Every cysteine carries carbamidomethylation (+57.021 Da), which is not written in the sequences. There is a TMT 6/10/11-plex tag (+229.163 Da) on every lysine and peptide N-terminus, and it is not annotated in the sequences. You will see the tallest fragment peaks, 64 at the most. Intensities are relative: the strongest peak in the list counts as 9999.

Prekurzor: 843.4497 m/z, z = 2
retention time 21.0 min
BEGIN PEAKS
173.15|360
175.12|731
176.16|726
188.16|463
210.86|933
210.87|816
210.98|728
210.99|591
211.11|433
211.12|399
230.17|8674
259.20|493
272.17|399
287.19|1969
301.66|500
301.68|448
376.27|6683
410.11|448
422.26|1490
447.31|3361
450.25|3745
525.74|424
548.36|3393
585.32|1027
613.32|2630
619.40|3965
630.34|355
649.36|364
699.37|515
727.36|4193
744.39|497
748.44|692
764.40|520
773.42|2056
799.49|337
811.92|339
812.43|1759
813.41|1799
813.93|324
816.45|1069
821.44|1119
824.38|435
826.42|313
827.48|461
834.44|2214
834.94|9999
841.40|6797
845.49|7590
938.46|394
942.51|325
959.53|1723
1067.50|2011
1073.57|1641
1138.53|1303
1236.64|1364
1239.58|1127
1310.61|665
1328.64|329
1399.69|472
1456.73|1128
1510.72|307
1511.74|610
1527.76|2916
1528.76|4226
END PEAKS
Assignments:
| m/z | ion |
|---|---|
| 376.27 | y1 |
| 447.31 | y2 |
| 548.36 | y3 |
| 619.40 | y4 |
| 748.44 | y5 |
| 845.49 | y6 |
| 959.53 | y7 |
| 1073.57 | y8 |
| 1236.64 | y9 |
| 287.19 | b1 |
| 450.25 | b2 |
| 613.32 | b3 |
| 727.36 | b4 |
| 841.40 | b5 |
| 938.46 | b6 |
| 1067.50 | b7 |
| 1138.53 | b8 |
| 1239.58 | b9 |
| 1310.61 | b10 |
| 827.48 | y6-H2O |
| 942.51 | y7-NH3 |
| 824.38 | b5-NH3 |
| 259.20 | a1 |
| 422.26 | a2 |
| 585.32 | a3 |
| 699.37 | a4 |
| 813.41 | a5 |
| 834.44 | p-H2O++ |
| 834.94 | p-NH3++ |
| 230.17 | intact tag |
Rank 1: GYYNNPEATAK (0.99)
Modifications: only the fixed ones | Chemical formula: C70[13C]8H118N16[15N]2O23 | Theoretical neutral mass: 1684.8826 Da | Precursor mass error: +1.3 ppm | Order not shown by the fragments: none

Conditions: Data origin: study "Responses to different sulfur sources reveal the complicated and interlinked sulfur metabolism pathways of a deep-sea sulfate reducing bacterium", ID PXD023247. Taxon: Oceanidesulfovibrio marinus. Recorded for this sample: run type: fraction series; strain: CS1; material: cells. Protease for the digest: trypsin. Fragmentation was carried out by HCD, with Q Exactive Plus as the instrument.